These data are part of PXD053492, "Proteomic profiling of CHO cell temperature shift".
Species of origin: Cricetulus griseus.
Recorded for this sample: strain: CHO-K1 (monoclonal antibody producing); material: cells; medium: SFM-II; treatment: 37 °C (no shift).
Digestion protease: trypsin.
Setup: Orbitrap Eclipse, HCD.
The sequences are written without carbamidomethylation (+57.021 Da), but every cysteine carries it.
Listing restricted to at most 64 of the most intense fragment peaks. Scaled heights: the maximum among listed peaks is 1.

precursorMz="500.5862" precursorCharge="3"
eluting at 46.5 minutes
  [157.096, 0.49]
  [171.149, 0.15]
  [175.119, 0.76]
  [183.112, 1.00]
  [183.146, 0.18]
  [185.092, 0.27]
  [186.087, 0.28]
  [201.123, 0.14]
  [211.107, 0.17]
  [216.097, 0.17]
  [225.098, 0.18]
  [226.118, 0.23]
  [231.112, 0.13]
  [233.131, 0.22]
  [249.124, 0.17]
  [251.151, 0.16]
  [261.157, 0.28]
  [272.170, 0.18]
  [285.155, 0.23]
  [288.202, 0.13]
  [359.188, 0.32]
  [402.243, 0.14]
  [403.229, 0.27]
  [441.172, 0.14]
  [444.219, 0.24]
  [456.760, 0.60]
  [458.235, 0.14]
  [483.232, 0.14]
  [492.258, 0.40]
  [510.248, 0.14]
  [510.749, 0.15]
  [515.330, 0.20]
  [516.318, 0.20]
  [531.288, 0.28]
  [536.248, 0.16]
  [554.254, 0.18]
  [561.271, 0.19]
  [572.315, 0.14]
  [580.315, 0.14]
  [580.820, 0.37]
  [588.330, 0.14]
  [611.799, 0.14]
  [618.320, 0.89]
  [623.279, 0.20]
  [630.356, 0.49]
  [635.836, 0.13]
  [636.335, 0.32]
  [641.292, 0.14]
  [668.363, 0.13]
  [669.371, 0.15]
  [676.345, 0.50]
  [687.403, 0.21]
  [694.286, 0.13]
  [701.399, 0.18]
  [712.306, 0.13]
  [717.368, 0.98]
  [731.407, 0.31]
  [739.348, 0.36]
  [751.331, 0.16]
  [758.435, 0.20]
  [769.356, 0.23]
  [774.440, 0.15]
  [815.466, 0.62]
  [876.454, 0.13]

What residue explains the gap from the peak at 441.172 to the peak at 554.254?
Here the gap is 113.082, a match for leucine or isoleucine (L/I) with its residue mass of 113.084.

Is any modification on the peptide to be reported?
No, none.

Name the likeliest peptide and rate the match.
#1 SHESLSQLSQVER (confident)

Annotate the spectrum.
175.119 y1 | 225.098 b2 | 403.229 y3 | 441.172 b4 | 531.288 y4 | 536.248 b5-H2O | 554.254 b5 | 618.320 y5 | 623.279 b6-H2O | 641.292 b6 | 731.407 y6 | 751.331 b7-H2O | 769.356 b7